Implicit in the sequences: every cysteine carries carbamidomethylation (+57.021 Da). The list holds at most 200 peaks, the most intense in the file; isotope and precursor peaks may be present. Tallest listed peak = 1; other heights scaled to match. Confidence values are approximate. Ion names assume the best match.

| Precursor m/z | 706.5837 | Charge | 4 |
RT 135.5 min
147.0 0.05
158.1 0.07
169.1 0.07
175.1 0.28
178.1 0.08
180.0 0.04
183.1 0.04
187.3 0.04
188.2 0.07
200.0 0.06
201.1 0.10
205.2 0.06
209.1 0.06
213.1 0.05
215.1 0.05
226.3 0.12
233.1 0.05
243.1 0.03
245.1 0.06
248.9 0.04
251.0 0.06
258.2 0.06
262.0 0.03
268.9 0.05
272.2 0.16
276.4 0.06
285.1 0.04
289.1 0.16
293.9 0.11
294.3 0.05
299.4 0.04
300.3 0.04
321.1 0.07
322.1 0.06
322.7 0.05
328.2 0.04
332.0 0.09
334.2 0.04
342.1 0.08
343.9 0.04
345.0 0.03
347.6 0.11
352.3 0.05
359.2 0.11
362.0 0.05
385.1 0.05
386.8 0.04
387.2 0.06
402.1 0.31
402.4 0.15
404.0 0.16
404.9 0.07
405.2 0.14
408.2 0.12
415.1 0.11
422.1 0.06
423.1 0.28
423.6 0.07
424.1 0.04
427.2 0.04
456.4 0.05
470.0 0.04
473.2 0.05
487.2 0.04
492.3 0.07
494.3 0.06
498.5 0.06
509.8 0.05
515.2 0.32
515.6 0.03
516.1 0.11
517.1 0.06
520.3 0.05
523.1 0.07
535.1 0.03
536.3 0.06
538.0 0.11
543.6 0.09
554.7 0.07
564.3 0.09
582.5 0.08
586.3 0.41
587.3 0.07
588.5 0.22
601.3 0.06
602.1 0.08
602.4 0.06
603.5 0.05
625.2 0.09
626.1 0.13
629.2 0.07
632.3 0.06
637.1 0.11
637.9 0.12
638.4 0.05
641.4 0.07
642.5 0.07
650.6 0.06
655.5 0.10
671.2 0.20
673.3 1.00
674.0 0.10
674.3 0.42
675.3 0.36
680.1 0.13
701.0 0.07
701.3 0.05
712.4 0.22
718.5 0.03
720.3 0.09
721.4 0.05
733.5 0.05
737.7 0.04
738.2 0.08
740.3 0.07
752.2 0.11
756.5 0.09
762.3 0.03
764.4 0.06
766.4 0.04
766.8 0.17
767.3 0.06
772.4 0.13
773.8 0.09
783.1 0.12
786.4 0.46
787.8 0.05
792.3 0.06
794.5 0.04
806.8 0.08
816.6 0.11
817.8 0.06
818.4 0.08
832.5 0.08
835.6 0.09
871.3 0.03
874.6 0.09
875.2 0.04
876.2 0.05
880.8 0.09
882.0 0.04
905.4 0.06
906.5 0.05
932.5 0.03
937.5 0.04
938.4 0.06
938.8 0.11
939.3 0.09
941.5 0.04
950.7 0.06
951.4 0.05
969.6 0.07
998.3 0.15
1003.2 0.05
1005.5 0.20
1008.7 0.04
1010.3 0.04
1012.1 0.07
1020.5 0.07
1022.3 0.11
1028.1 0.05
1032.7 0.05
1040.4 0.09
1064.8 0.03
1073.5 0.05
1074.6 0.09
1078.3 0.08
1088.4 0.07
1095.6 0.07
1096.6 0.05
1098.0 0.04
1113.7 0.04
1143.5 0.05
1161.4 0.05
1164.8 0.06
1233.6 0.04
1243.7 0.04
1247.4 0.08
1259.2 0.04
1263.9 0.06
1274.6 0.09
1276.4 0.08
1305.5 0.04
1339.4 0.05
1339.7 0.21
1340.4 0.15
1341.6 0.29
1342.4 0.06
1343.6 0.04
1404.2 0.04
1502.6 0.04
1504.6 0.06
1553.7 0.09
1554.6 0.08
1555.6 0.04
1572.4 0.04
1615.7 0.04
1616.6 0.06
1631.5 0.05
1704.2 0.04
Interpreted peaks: y1 at 175.1 | y2 at 289.1 | y3 at 402.1 | y4 at 515.2 | y5 at 586.3 | y6 at 673.3 | y7 at 786.4 | b2 at 321.1 | b3 at 422.1 | b4 at 535.1 | b5 at 632.3 | b7 at 876.2 | b9 at 1161.4 | b14^2 at 880.8 | y2-NH3 at 272.2 | b3-H2O at 404.0 | b10^2 or y11-H2O^2 at 637.9 | b10 or y11-H2O at 1274.6 | y5 M+1 at 587.3
Suggested sequence: CCTLPEDQ(deam)RLPCVEDYLSAILNR 70%; else CCTLPEDQR(cit)LPCVEDYLSAILNR 15%; else other 15%
Localization is not certain.
Protein's organism: Mus musculus
Neutral mass: 2822.306 Da

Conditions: The sample was sourced from Mus musculus. Digested with trypsin. Fragment masses are of low resolution, good to about 0.5 m/z.